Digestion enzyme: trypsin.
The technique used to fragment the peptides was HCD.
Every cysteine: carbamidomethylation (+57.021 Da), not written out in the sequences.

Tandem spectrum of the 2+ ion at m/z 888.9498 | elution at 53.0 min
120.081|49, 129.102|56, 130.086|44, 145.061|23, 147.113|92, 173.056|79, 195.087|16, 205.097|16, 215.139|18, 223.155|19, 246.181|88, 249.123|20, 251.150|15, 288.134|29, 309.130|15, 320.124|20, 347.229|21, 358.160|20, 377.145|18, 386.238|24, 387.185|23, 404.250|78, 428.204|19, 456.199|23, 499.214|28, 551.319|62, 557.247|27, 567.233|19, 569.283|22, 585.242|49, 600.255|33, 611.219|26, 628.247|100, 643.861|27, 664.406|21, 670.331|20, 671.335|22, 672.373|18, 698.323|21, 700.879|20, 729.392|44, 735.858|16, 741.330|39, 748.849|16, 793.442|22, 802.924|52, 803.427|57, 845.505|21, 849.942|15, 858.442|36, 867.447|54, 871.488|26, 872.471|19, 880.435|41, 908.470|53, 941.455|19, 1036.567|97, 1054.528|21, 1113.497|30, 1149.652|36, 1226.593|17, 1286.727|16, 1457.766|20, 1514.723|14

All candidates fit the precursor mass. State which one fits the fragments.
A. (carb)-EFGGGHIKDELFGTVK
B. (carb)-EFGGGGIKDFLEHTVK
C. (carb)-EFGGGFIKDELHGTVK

Best fit: A

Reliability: very strong, 99%
Identified fragments: 120.081 is imm. F | 129.102 is y1-H2O | 130.086 is y1-NH3 | 145.061 is a1 | 147.113 is y1 | 173.056 is b1 | 195.087 is internal GH | 205.097 is internal FG | 223.155 is internal HI-CO | 246.181 is y2 | 251.150 is internal HI | 309.130 is internal GGGH | 320.124 is b2 | 347.229 is y3 | 358.160 is internal DEL | 377.145 is b3 | 386.238 is y4-H2O | 404.250 is y4 | 551.319 is y5 | 557.247 is b10++ | 600.255 is a6 | 628.247 is b6 | 643.861 is y11++ | 664.406 is y6 | 672.373 is y12++ | 700.879 is y13++ | 729.392 is y14++ | 741.330 is b7 | 793.442 is y7 | 802.924 is y15++ | 803.427 is y15++ iso1 | 880.435 is parent-NH3++ | 908.470 is y8 | 1036.567 is y9 | 1113.497 is b10 | 1149.652 is y10 | 1226.593 is b11 | 1457.766 is y14